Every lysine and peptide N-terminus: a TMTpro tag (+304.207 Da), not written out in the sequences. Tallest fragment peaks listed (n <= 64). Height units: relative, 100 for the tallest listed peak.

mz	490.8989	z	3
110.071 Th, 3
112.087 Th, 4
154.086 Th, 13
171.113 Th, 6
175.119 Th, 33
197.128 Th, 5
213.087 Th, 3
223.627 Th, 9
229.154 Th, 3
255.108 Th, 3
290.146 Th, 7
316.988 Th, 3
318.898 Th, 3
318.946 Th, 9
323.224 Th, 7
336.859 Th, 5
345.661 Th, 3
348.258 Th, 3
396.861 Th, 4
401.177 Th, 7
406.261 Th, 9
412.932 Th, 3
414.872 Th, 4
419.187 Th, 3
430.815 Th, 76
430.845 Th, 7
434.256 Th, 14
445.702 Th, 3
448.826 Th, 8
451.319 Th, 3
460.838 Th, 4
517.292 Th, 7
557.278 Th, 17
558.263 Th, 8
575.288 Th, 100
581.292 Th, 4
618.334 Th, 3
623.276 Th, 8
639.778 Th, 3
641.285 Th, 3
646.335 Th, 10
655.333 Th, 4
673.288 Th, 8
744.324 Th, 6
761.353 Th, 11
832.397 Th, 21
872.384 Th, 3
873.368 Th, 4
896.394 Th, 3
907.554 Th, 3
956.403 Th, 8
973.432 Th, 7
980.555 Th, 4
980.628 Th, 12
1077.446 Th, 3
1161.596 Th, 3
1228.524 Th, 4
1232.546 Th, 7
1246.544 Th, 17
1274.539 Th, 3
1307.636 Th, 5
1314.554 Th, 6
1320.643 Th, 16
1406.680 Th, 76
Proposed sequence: EM[+15.9949]EADERDR [near certain]
PTMs: oxidation on M2; Theoretical neutral mass: 1469.6741 Da; Precursor mass error: +0.5 ppm; Explained intensity: 45%; Cleavages seen: 8 of 8; Neutral mass: 1469.675 Da; Stretches of unproven order: none
Ion assignments: 112.087 R-17 immonium, 175.119 y1, 223.627 y3^2, 290.146 y2, 345.661 y5^2, 401.177 int. DER, 406.261 a1, 434.256 b1, 445.702 y7^2, 517.292 b2-64, 557.278 y4-18, 558.263 y4-17, 575.288 y4, 581.292 b2, 639.778 b8-18^2, 646.335 b3-64, 673.288 y5-17, 744.324 y6-17, 761.353 y6, 832.397 b5-64, 872.384 y7-18, 873.368 y7-17, 896.394 b5, 973.432 y8-64

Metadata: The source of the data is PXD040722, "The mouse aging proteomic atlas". Sample from Mus musculus. Sample conditions: strain: C57BL/6J; genotype: wild type; mixed in run: ages 6, 15, 24 and 30 months. Protease used: trypsin. The spectra were recorded on Orbitrap Fusion Lumos.